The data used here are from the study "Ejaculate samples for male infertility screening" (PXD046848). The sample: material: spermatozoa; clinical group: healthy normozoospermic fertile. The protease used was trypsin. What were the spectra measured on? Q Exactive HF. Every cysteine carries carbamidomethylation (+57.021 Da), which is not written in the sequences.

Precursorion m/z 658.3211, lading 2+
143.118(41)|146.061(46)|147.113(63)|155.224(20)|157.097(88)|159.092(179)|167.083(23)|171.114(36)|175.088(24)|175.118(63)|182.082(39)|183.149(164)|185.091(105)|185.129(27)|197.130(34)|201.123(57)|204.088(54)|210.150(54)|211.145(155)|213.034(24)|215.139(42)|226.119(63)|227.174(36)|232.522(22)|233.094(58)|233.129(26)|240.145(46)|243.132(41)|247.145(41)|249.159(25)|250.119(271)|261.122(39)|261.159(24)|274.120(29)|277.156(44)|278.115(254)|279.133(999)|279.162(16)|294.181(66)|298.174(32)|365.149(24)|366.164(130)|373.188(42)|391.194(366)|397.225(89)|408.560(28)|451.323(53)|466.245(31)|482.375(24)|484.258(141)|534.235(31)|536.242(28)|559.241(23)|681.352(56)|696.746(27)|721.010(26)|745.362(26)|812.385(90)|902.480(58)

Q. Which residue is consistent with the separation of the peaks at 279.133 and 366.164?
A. The interval measures 87.031 and matches serine (S), residue mass 87.032.

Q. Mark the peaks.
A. 157.097 is internal SP-CO, 159.092 is imm W, 167.083 is internal SP-H2O, 182.082 is y1+, 183.149 is internal PI-CO, 185.091 is internal SP, 211.145 is internal PI, 249.159 is internal YL-CO, 250.119 is a2+, 261.122 is y2-H2O+, 274.120 is internal WS, 277.156 is internal YL, 278.115 is b2+, 279.133 is y2+, 366.164 is y3+, 373.188 is b3-H2O+, 391.194 is b3+, 397.225 is internal PIW, 534.235 is y4-H2O+, 536.242 is b4-H2O+

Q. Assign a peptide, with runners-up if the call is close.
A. NYLYPIWSPY [0.98]

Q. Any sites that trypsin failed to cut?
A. No site was missed.